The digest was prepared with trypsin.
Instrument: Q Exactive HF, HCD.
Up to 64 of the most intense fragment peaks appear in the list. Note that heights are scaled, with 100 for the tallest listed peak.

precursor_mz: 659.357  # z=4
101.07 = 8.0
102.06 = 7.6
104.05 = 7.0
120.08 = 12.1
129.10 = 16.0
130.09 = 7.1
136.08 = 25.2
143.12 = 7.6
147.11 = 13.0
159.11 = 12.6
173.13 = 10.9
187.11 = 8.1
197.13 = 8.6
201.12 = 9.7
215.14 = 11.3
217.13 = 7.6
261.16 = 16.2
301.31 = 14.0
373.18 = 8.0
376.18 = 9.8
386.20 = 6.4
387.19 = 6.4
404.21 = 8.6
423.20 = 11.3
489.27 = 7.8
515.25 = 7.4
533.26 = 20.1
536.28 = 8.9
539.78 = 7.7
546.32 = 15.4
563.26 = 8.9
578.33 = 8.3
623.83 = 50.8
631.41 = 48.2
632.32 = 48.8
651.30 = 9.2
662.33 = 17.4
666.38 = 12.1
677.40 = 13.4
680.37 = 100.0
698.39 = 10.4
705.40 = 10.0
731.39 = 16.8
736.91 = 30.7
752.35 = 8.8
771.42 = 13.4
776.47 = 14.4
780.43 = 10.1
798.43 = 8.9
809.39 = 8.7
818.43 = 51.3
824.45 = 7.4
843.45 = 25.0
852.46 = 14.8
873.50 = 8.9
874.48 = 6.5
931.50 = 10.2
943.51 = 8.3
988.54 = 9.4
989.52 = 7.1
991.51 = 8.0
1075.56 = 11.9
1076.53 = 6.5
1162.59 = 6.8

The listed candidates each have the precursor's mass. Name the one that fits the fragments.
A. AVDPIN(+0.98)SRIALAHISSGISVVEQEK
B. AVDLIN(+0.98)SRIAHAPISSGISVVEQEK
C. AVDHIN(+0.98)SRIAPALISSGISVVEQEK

Final answer: C, AVDHIN(+0.98)SRIAPALISSGISVVEQEK. The matched b and y ions number 14 for A, 14 for B and 19 for C.

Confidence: 95%
Fragment assignments:
147.11  y1 +K
404.21  y3 +QE
533.26  y4 +E
632.32  y5 +V
731.39  y6 +V
818.43  y7 +S
931.50  y8 +I
988.54  y9 +G
1075.56  y10 +S
1162.59  y11 +S
423.20  b4
536.28  b5 +I
651.30  b6 +N(+0.98)
539.78  b10^2
623.83  b12^2 +PA
680.37  b13^2 +L
736.91  b14^2 +I
780.43  b15^2 +S
852.46  b17^2 +SG
129.10  y1-H2O
130.09  y1-NH3
386.20  y3-H2O
387.19  y3-NH3
515.25  y4-H2O
989.52  b9-H2O
771.42  b15-H2O^2
843.45  b17-H2O^2
943.51  b19-H2O^2
143.12  a2
159.11  SV-CO internal
173.13  IS-CO internal
187.11  SV internal
201.12  IS internal
101.07  immonium Q
102.06  immonium E